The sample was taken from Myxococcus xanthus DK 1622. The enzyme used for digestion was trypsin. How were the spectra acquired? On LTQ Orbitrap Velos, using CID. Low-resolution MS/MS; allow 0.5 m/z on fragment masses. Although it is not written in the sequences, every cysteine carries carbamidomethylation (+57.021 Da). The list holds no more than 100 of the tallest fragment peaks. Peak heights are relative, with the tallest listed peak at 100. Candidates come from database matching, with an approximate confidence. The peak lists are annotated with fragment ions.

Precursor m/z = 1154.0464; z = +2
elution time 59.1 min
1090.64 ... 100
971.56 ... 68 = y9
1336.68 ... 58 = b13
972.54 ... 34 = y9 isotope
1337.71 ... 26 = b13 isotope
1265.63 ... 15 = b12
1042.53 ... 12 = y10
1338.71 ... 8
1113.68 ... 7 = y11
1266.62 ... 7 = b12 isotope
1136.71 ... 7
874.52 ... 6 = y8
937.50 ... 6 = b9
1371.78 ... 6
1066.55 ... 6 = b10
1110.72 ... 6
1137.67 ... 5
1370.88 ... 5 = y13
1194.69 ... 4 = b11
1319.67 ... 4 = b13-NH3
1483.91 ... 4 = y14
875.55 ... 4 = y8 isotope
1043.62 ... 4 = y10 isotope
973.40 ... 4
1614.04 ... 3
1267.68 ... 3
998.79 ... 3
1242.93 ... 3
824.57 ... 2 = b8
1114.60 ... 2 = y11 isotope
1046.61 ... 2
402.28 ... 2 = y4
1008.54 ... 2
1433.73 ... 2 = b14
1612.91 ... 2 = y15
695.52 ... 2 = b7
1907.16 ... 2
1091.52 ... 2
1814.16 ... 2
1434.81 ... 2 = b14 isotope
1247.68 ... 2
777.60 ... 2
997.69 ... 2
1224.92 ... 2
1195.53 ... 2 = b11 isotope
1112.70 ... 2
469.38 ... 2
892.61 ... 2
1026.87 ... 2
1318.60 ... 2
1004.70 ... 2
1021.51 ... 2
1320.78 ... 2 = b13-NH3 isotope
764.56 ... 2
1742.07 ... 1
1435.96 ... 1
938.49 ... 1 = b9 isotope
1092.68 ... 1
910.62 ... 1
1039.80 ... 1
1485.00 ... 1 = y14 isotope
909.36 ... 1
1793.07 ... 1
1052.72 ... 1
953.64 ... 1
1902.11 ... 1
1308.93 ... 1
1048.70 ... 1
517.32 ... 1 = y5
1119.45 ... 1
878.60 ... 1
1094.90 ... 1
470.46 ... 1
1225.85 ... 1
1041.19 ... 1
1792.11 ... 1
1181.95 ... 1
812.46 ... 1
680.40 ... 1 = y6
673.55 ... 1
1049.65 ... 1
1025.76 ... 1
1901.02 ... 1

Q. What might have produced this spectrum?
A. {"HAAQSAEEIEQAAPPPYDVAGR": "99%"}